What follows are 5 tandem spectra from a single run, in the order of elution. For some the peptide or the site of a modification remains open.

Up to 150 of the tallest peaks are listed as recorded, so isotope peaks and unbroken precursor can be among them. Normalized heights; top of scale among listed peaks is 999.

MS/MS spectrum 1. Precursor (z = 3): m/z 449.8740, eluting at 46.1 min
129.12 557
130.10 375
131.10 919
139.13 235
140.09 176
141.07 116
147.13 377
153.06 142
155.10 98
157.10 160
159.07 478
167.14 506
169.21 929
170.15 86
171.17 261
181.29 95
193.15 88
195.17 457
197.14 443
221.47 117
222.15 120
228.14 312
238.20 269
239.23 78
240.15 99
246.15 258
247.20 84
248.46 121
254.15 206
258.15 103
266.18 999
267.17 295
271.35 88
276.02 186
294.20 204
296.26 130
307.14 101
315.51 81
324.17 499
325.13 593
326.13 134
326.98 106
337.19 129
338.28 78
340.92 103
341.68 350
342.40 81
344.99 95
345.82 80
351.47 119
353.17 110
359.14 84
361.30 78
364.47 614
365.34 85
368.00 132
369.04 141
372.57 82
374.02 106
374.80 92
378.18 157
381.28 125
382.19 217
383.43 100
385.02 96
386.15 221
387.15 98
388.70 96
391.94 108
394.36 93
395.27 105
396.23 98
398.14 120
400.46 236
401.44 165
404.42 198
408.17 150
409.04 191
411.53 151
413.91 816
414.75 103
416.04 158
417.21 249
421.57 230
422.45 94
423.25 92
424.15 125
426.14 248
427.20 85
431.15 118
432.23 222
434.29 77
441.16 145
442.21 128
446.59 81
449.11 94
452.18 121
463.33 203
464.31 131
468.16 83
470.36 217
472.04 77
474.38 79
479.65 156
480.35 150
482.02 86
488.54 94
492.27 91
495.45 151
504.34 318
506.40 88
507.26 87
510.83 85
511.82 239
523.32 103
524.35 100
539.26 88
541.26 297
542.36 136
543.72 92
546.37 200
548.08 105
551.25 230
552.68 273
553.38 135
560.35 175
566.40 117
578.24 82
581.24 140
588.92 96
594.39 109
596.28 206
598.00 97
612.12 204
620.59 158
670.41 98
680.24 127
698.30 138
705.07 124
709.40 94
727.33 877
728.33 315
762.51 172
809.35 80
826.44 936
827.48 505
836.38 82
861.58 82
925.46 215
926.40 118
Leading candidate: SAS[Phospho]PVVGEHQEK (confidence 0.95)
Modified residues: phosphorylation on S3
Error: +9.9 ppm
Matched intensity: 30%
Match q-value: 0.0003
From protein: Serine/threonine-protein kinase KIN2 (KIN2, P13186)
Location: 641-652
Order not shown by the fragments: S1-A2, H9-E11
Interpreted peaks: 129.12: y1-H2O; 131.10: a2; 147.13: y1; 159.07: b2; 228.14: b3-H3PO4; 325.13: b4-H3PO4; 341.68: y9+++; 364.47: y6++; 413.91: y7++; 463.33: y8++; 511.82: y9++; 541.26: y4; 542.36: y4 iso1; 670.41: y5; 727.33: y6; 728.33: y6 iso1; 826.44: y7; 827.48: y7 iso1; 925.46: y8; 926.40: y8 iso1

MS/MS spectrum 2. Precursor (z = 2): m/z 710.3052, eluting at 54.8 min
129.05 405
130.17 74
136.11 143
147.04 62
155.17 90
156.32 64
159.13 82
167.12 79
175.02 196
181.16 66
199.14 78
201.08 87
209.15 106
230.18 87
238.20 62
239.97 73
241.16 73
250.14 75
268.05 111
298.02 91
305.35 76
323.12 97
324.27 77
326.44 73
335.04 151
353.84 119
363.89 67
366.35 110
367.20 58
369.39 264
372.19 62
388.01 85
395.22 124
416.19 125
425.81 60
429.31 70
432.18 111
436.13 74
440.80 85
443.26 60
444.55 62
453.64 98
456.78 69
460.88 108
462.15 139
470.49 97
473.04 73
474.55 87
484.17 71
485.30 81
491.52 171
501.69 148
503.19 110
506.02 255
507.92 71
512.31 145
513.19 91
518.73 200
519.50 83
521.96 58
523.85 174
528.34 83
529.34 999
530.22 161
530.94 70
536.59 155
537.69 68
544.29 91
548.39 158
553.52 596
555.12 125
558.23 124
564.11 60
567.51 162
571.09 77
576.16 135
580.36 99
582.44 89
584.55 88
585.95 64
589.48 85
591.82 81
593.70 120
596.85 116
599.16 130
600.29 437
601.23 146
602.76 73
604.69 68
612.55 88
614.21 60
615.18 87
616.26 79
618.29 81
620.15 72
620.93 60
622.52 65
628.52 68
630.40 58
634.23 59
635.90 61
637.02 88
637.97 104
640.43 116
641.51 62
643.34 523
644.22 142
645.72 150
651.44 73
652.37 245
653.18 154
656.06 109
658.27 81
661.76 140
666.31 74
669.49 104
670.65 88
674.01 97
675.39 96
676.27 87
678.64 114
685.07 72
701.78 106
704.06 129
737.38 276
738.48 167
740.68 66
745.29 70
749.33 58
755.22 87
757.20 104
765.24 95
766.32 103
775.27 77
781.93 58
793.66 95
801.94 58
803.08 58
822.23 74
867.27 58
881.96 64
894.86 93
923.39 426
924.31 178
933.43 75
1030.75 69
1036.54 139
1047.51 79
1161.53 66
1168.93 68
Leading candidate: ESS[Phospho]IGEHAPGAER (confidence 0.60); ES[Phospho]SIGEHAPGAER (confidence 0.35)
From protein: Inhibitor of glycogen debranching 1 (IGD1, P43598)
Location: 81-93
Interpreted peaks under the best match: 175.02: y1; 199.14: b2-H2O; 369.39: y7++; 432.18: y4; 462.15: y9++; 518.73: y10++; 529.34: y5; 530.22: y5 iso1; 553.52: y11-H3PO4++; 600.29: y6; 601.23: y6 iso1; 645.72: y12++; 737.38: y7; 738.48: y7 iso1; 923.39: y9; 924.31: y9 iso1; 1036.54: y10

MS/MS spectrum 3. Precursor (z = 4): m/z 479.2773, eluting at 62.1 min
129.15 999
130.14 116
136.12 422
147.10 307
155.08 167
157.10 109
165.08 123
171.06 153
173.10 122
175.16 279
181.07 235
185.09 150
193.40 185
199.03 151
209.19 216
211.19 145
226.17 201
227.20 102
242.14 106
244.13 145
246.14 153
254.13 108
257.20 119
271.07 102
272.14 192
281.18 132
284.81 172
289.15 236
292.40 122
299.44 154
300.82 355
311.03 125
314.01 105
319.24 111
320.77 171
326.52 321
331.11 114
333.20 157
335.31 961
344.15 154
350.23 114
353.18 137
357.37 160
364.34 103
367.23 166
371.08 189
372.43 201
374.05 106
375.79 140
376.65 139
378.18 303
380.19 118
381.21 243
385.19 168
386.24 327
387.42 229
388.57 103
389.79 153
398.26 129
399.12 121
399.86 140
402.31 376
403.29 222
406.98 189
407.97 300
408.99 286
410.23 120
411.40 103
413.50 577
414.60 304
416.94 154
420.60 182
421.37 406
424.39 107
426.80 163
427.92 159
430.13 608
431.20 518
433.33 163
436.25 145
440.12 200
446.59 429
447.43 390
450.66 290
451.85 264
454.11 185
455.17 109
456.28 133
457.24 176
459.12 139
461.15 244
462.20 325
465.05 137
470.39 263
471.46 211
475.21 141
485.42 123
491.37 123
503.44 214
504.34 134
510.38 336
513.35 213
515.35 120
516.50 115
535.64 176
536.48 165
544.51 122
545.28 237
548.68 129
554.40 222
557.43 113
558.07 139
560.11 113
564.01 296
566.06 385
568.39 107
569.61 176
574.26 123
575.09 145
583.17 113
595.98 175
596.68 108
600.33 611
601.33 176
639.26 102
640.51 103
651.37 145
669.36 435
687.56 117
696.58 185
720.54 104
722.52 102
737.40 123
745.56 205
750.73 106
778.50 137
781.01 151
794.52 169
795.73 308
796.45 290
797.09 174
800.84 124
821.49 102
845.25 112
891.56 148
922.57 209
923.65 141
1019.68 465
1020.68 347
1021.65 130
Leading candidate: KPTVNRPIIKS[Phospho]PTLNR (confidence 0.98)
Modified residues: phosphorylation on S11
Error: +9.9 ppm
Matched intensity: 14%
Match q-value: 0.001
From protein: Probable 26S proteasome subunit YTA6 (YTA6, P40328)
Location: 350-365
Order not shown by the fragments: K1-P2, V4-I8, K10-S11
Interpreted peaks: 175.16: y1; 226.17: b2; 289.15: y2; 300.82: y5++; 402.31: y3; 454.11: b8++; 503.44: y4; 510.38: b9++; 600.33: y5; 601.33: y5 iso1; 669.36: y6-H3PO4; 794.52: y13++; 1019.68: b9; 1020.68: b9 iso1

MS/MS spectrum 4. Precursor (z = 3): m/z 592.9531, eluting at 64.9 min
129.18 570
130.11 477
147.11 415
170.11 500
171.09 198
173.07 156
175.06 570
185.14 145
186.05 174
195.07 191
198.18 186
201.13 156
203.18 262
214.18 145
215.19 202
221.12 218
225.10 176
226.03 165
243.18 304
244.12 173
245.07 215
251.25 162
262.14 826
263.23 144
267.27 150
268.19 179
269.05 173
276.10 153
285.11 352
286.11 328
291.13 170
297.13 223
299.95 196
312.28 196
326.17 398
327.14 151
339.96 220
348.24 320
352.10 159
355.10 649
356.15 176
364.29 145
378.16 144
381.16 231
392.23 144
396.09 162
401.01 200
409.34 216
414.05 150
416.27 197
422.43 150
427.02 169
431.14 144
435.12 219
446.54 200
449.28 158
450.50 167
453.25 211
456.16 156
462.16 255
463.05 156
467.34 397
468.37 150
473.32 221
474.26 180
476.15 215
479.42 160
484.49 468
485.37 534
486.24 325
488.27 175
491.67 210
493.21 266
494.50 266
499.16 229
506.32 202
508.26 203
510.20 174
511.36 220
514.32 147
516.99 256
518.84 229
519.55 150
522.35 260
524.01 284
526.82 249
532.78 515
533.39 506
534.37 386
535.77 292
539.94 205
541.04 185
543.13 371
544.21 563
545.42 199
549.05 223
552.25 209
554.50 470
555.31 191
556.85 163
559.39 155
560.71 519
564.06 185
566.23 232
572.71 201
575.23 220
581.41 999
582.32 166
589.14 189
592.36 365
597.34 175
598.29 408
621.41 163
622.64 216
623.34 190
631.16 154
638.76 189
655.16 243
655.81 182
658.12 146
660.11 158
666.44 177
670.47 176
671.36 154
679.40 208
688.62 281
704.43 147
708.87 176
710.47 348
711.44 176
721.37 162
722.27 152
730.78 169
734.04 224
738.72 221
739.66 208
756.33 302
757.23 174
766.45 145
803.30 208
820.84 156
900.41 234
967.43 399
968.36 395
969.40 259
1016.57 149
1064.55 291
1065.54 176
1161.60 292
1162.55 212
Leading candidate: DSTVRQS[Phospho]PDILHSNK (confidence 0.90)
Modified residues: phosphorylation on S7
Error: +9.6 ppm
Matched intensity: 13%
From protein: Chromosomal passenger complex protein BIR1 (BIR1, P47134)
Location: 581-595
Order not shown by the fragments: D1-S2, T3-R5, Q6-P8, D9-I10, S13-N14
Interpreted peaks: 129.18: y1-H2O; 147.11: y1; 175.06: a2; 203.18: b2; 243.18: y2-H2O or y4++; 348.24: y3; 476.15: b8++; 485.37: y4; 559.39: b5; 560.71: precursor-H3PO4+++; 598.29: y5; 756.33: b7-H3PO4; 757.23: b7-H3PO4 iso1

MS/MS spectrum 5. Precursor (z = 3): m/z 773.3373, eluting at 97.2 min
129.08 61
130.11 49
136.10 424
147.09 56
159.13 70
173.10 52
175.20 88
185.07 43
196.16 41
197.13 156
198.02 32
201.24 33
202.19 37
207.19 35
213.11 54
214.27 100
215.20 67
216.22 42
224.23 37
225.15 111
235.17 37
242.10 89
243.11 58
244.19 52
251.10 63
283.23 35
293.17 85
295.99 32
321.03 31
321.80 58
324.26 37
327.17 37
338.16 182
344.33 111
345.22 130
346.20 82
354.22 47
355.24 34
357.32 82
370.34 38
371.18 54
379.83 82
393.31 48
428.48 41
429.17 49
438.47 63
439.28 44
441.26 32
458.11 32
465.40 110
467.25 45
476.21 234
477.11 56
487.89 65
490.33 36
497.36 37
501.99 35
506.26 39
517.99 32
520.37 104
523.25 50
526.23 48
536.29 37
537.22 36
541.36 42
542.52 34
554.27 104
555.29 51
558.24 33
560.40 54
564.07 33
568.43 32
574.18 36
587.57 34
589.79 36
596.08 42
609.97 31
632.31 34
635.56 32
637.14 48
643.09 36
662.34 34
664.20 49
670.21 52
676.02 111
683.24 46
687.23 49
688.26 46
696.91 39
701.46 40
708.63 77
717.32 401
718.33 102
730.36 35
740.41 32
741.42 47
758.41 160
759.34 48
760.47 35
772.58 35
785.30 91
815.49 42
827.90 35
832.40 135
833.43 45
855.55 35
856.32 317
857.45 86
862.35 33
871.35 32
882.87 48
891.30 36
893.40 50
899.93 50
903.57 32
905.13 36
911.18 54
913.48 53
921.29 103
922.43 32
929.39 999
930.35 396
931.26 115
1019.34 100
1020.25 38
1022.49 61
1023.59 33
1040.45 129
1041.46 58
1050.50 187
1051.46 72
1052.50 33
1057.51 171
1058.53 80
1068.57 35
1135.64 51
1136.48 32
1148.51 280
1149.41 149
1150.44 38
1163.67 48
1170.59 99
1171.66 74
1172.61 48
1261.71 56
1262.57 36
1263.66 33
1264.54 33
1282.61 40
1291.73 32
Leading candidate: RSYS[Phospho]PNAYEIQPDYSEYR (confidence 0.90); RS[Phospho]YSPNAYEIQPDYSEYR (confidence 0.05)
Modified residues: phosphorylation on S4
Error: +9.1 ppm
Matched intensity: 51%
From protein: Type 1 phosphatases regulator YPI1 (YPI1, P43587)
Location: 130-147
Order not shown by the fragments: R1-S4, P5-N6
Interpreted peaks under the best match: 129.08: a1; 136.10: Y immonium; 175.20: y1; 338.16: y2; 344.33: b6-H3PO4++; 379.83: b7-H3PO4++; 465.40: y7++; 467.25: y3; 476.21: b4-H3PO4; 477.11: b4-H3PO4 iso1; 536.29: y4-H2O; 554.27: y4; 555.29: y4 iso1; 574.18: b4; 717.32: y5; 718.33: y5 iso1; 758.41: b7-H3PO4; 759.34: b7-H3PO4 iso1; 785.30: b6; 832.40: y6; 833.43: y6 iso1; 856.32: b7; 857.45: b7 iso1; 929.39: y7; 930.35: y7 iso1; 1019.34: b8; 1020.25: b8 iso1; 1040.45: y8-NH3; 1041.46: y8-NH3 iso1; 1050.50: b9-H3PO4; 1051.46: b9-H3PO4 iso1; 1057.51: y8; 1058.53: y8 iso1; 1148.51: b9; 1149.41: b9 iso1; 1170.59: y9; 1171.66: y9 iso1

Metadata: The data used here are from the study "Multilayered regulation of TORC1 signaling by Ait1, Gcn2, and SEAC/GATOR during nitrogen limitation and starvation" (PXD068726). Sample from Saccharomyces cerevisiae. Cleaved with trypsin. What were the spectra measured on? Orbitrap Fusion Lumos. Fragment masses are of low resolution, good to about 0.5 m/z.